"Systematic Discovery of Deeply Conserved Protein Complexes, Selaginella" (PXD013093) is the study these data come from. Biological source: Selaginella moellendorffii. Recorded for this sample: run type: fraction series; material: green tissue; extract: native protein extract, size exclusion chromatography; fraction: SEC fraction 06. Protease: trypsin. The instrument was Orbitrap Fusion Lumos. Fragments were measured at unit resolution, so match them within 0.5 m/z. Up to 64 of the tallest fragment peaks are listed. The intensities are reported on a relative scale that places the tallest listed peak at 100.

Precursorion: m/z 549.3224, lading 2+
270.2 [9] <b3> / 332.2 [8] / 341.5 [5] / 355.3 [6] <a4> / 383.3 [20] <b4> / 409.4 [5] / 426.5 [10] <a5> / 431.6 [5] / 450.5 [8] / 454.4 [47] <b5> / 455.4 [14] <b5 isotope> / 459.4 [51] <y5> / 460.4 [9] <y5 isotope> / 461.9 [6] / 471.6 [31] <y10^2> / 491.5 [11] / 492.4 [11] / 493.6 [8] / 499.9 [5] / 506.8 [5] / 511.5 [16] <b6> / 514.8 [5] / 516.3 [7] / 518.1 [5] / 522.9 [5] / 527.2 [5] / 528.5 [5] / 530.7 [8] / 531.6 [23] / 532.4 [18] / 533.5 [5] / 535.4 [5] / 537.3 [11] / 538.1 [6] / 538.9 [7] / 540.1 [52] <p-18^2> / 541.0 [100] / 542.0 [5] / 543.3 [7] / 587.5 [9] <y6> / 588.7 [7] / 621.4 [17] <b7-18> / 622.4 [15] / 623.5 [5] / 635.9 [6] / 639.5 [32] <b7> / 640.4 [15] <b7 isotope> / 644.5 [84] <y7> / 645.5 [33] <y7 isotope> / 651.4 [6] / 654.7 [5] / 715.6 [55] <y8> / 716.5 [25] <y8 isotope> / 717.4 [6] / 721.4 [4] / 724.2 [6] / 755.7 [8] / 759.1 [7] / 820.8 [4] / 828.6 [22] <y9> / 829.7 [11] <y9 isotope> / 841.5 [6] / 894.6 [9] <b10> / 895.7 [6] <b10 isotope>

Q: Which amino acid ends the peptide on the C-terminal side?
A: K, that is, lysine.

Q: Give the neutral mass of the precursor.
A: The expression (m/z − 1.00728) × 2 evaluates to 1096.630 Da.

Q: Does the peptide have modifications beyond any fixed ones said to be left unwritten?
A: The answer is no.

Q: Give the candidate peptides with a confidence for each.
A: GVLLAGQPGTGK
Confidence in the match: 0.90

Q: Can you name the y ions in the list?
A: y5, y6, y7, y8, y9 and y10.